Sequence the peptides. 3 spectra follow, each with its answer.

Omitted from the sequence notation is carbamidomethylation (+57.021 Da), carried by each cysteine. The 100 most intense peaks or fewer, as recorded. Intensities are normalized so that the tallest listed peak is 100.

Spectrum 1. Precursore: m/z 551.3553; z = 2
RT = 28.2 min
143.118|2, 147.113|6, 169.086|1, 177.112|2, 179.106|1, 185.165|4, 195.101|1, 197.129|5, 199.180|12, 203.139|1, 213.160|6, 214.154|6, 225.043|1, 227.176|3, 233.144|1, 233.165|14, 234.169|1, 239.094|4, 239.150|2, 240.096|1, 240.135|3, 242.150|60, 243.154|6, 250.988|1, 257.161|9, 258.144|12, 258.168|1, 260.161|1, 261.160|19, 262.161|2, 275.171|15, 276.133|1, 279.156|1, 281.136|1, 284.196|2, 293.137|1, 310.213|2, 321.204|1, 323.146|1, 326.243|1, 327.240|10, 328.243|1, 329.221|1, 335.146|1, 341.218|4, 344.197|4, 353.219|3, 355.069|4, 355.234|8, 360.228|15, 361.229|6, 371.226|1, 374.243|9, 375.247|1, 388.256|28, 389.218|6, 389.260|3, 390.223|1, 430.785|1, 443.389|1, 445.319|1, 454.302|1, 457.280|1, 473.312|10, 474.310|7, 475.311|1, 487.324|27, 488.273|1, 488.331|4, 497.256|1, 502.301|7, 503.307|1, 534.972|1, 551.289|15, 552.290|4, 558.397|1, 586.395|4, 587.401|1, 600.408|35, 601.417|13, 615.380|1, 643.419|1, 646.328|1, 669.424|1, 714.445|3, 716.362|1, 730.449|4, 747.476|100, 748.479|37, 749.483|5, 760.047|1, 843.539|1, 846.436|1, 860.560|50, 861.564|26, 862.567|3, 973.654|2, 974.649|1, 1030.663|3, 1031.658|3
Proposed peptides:
  AGIIFIVLQK	99%
Marked peaks:
147.113  y1
185.165  IV-CO internal
199.180  II-CO internal
213.160  IV internal
214.154  a3
227.176  II internal
233.165  IF-CO internal
234.169  IF-CO internal M+1
242.150  b3
243.154  b3 M+1
257.161  y2-H2O
258.144  y2-NH3
261.160  IF internal
262.161  IF internal M+1
275.171  y2
284.196  GII internal
326.243  IVL internal
327.240  a4
328.243  a4 M+1
341.218  VLQ internal
355.234  b4
360.228  FIV internal
361.229  FIV internal M+1
371.226  y3-NH3
374.243  y6(2+)
388.256  y3
389.260  y3 M+1
430.785  y7(2+)
454.302  IVLQ internal
473.312  IFIV internal
474.310  a5
475.311  a5 M+1
487.324  y4
488.331  y4 M+1
502.301  b5
503.307  b5 M+1
600.408  y5
601.417  y5 M+1
615.380  b6
730.449  y6-NH3
747.476  y6
748.479  y6 M+1
749.483  y6 M+2
843.539  y7-NH3
860.560  y7
861.564  y7 M+1
862.567  y7 M+2
1030.663  y9
1031.658  y9 M+1

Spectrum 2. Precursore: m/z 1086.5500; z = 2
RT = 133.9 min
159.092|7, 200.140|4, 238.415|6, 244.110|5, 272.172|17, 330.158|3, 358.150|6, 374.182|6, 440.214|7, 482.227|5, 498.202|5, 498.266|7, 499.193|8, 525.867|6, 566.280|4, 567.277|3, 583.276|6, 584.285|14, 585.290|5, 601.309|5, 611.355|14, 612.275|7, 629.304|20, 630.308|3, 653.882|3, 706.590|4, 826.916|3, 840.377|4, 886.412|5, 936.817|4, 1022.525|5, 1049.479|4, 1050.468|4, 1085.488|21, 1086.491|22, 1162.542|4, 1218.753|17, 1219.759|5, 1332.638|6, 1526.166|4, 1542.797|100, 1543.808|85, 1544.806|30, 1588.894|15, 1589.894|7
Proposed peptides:
  SAGWNIPIGLLYCDLPEPR isolated at M+1	90%
Marked peaks:
159.092  immonium W
244.110  GW internal
272.172  y2
358.150  GWN internal
498.202  b5-H2O
498.266  y4
499.193  b5-NH3
601.309  a6
611.355  y5
612.275  b6-NH3
629.304  b6
630.308  b6 M+1
886.412  y7
1049.479  y8
1162.542  y9
1332.638  y11
1542.797  y13
1543.808  y13 M+1
1544.806  y13 M+2

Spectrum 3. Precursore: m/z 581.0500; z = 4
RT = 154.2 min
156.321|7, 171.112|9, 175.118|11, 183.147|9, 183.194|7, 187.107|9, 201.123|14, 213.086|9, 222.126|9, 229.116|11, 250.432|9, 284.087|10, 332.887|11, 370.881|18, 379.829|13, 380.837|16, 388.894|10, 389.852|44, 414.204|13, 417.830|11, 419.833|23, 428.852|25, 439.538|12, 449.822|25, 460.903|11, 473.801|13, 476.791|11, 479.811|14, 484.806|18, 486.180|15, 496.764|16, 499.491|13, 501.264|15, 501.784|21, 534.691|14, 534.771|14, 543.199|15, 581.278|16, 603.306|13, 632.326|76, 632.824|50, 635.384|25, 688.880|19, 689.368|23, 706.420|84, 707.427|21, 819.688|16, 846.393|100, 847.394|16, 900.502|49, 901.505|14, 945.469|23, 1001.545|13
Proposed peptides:
  [Acetyl]-KFDLGQDVIDFTGHALALYR	90%
Marked peaks:
171.112  b1
175.118  y1
201.123  DL-CO internal
229.116  DL internal
603.306  b5
632.326  y11(2+)
632.824  y11(2+) M+1
635.384  y5
706.420  y6
707.427  y6 M+1
846.393  b7
847.394  b7 M+1
900.502  y8
901.505  y8 M+1
945.469  b8
1001.545  y9

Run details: The sample was taken from Homo sapiens. Protease for the digest: trypsin. Method used for fragmentation: HCD.